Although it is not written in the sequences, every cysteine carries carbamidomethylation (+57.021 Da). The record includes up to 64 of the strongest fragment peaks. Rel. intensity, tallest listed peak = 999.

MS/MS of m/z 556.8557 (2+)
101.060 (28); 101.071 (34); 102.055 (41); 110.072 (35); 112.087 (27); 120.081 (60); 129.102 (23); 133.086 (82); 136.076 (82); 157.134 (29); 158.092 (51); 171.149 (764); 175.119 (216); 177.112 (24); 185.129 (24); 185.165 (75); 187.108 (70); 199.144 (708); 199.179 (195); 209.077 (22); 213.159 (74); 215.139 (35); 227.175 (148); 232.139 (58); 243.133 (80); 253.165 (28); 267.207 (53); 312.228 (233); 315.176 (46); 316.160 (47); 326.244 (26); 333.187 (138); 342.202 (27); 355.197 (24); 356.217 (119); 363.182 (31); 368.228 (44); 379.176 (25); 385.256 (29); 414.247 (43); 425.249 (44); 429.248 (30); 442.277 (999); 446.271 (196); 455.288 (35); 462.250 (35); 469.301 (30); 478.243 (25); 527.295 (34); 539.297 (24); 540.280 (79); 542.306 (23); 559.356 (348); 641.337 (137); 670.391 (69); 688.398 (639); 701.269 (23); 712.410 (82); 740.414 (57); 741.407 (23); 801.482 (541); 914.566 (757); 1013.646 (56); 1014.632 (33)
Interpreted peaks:
- immonium E, 102.055
- immonium R-NH3, 112.087
- y1-NH3, 158.092
- a2, 171.149
- y1, 175.119
- internal VL-CO, 185.165
- b2, 199.144
- internal LL-CO, 199.179
- internal VL, 213.159
- internal LT, 215.139
- internal LL, 227.175
- y2, 232.139
- internal LE, 243.133
- b3, 312.228
- y3-H2O, 315.176
- y3-NH3, 316.160
- internal VLL, 326.244
- y3, 333.187
- internal LLE, 356.217
- y4-NH3, 429.248
- y4, 446.271
- internal VLLE, 455.288
- internal LLEL, 469.301
- y5, 559.356
- y6-H2O, 670.391
- y6, 688.398
- y7, 801.482
- y8, 914.566
Sequence: VVLLELLTGR 55% / VVLLEILTGR 10% / VVLLELITGR 10% / VVLLEIITGR 10%

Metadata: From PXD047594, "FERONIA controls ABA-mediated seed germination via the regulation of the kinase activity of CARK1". The analysed material came from Arabidopsis thaliana. IP pull-down proteins on beads denatured in GdmCl, filter-aided trypsin digestion (10 kDa), C18 stage-tip desalting; nanoLC C18 90 min gradient on Q Exactive HF-X, positive DDA top-20 HCD. The digestion used trypsin. Fragmentation mode: HCD.